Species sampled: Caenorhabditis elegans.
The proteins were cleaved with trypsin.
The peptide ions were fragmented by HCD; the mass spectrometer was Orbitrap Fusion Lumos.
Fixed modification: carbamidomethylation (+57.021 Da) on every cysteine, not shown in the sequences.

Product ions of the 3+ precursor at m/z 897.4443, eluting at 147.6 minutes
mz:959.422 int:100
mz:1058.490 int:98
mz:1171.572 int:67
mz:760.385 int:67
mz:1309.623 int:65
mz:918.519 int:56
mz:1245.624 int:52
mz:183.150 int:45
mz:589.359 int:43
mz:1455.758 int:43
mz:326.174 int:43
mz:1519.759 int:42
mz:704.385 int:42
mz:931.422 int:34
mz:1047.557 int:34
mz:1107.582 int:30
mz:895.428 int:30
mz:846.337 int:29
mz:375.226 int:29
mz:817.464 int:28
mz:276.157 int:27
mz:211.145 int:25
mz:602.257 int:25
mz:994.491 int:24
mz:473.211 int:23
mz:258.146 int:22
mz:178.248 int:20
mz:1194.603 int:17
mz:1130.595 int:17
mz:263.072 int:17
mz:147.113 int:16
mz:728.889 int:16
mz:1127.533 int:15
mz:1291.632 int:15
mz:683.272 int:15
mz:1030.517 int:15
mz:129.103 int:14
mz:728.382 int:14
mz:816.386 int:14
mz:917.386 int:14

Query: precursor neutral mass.
2689.311 Da, from (m/z − 1.00728) × 3.

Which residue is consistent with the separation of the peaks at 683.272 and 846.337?
The gap equals 163.065 and corresponds to tyrosine (Y), which has a residue mass of 163.063.

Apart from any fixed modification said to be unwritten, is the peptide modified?
Yes, this peptide has oxidation on M4 and oxidation on M13.

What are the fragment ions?
- y1 +K, 147.11
- y2 +E, 276.16
- y3 +V, 375.23
- y5 +TL, 589.36
- y6 +D, 704.39
- y7 +I, 817.46
- y8 +T, 918.52
- y9 +E, 1047.56
- y10 +M[Oxidation], 1194.60
- y11 +D, 1309.62
- y13 +PI, 1519.76
- y13(2+), 760.39
- b5, 683.27
- b6 +Y, 846.34
- b7 +I, 959.42
- b8 +V, 1058.49
- b9 +L, 1171.57
- y1-H2O, 129.10
- y2-H2O, 258.15
- y10-CH4SO, 1130.60
- y11-CH4SO, 1245.62
- y13-CH4SO, 1455.76
- y13-CH4SO(2+), 728.38
- b7-CH4SO, 895.43
- b8-CH4SO, 994.49
- b9-CH4SO, 1107.58
- a7, 931.42
- LP-CO internal, 183.15
- LP internal, 211.15
- M[Oxidation]D internal, 263.07
- PID internal, 326.17
- PIDM[Oxidation] internal, 473.21
- y13-CH4SO(2+) 13C, 728.89

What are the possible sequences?
1. YKEM[Oxidation]DYIVLPIDM[Oxidation]ETIDTLVEK - 99%